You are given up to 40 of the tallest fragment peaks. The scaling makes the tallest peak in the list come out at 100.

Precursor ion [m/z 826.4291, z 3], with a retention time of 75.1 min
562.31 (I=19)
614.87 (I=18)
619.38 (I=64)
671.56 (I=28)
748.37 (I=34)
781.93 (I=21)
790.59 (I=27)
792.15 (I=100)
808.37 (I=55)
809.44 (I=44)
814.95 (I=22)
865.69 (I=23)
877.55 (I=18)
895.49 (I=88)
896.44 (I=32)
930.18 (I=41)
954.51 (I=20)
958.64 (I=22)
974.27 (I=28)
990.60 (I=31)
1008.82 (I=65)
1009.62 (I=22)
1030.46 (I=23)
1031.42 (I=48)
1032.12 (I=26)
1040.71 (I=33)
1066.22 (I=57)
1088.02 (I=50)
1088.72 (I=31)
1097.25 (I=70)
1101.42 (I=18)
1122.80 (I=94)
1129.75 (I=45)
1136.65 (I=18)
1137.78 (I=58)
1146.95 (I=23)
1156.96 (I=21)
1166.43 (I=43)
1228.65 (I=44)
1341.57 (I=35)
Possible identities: {"GQVLDSSDDIVVIQIFEGTGGLSK": "99%"}
Modifications: none; Theoretical neutral mass: 2476.2697 Da; Mass error: -1.7 ppm; Bond coverage: 14 of 23; Neutral mass: 2476.265 Da; Stretches of unproven order: G1-Q2, D5-I10, Q14-I15, T19-G21
Fragment assignments:
| m/z | ion |
|---|---|
| 562.31 | y6 |
| 619.38 | y7 +G |
| 748.37 | y8 +E |
| 895.49 | y9 +F |
| 1136.65 | y11 +QI |
| 1040.71 | y20 2+ |
| 1097.25 | y21 2+ +L |
| 1146.95 | y22 2+ +V |
| 1030.46 | b10 |
| 1129.75 | b11 +V |
| 1228.65 | b12 +V |
| 614.87 | b12 2+ |
| 1341.57 | b13 +I |
| 671.56 | b13 2+ |
| 792.15 | b15 2+ +QI |
| 865.69 | b16 2+ +F |
| 930.18 | b17 2+ +E |
| 958.64 | b18 2+ +G |
| 1066.22 | b21 2+ +TGG |
| 1122.80 | b22 2+ +L |
| 1166.43 | b23 2+ +S |
| 877.55 | y9-H2O |
| 974.27 | y19-H2O 2+ |
| 1008.82 | y10 or b19 2+ |
| 896.44 | y9 isotope |

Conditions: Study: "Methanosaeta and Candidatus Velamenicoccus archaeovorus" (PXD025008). Conditions of this sample: run type: fraction series; organism: Methanosaeta and Candidatus Velamenicoccus archaeovorus (enrichment culture); material: cells; medium: methanogenic medium with limonene as carbon source; fraction: gel slice 10. The digest was prepared with trypsin. The instrument was LTQ Orbitrap Velos, and the fragmentation method was CID. Fragment tolerance: 0.5 m/z.